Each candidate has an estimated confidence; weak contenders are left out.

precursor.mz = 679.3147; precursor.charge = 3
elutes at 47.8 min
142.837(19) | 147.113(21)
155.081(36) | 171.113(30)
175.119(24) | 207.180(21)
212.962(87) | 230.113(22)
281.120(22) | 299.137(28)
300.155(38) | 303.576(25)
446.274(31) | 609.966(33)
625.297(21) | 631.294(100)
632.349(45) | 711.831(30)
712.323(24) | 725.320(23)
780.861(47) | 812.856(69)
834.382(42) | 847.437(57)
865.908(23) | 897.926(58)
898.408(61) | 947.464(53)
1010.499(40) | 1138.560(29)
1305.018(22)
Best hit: SGPGLSDM[Oxidation]HQYSQWLASR
Assignment confidence: very high
Modified residues: oxidation on M8
Precursor error: +0.2 ppm
Share of listed intensity explained: 51%
Bond coverage: 11 of 17
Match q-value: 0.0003
Measured neutral mass: 2034.922 Da
Ion assignments:
* 175.12 = y1
* 446.27 = y4
* 632.35 = y5
* 847.44 = y7
* 1010.50 = y8
* 1138.56 = y9
* 711.83 = y11^2
* 812.86 = y13^2
* 897.93 = y15^2
* 631.29 = y16^3
* 299.14 = b4
* 780.86 = y13-CH4SO^2
* 865.91 = y15-CH4SO^2
* 281.12 = b4-H2O

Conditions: Sample species: Bos taurus. Conditions of this sample: strain: German Holstein; material: kidney cortex and medulla; medium: total mixed ration, 15% crude protein. Protein digestion was performed with trypsin. For these measurements the instrument was Q Exactive HF.